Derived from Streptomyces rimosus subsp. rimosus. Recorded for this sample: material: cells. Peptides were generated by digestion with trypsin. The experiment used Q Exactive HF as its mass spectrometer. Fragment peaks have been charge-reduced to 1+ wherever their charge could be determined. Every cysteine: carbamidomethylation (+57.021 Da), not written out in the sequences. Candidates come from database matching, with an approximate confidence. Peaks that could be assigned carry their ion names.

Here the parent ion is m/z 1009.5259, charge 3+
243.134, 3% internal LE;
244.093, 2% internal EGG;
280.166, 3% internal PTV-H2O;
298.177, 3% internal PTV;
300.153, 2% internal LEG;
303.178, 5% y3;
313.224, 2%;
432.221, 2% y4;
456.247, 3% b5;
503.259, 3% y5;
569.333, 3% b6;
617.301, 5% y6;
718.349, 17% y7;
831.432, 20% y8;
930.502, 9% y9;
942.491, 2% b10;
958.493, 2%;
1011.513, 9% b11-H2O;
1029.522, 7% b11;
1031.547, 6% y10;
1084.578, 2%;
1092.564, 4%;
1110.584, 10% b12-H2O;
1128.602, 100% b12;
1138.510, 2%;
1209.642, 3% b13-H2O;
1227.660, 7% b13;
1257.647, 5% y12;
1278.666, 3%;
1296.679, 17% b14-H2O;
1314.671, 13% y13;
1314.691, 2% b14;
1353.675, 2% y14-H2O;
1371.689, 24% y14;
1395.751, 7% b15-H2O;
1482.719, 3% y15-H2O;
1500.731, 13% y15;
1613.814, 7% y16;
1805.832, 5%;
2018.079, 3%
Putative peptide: AVGIDLGTTNSVVSVLEGGEPTVITNAEGAR 99%
Precursor mass error: -0.3 ppm | Matched intensity: 94% | Protein: Chaperone protein DnaK (dnaK1, A0ABY3Z805) | Position in protein: 4-34 | Measured neutral mass: 3025.556 Da | Order taken from the database: A1-D5, G7-N10, E20-P21, G29-R31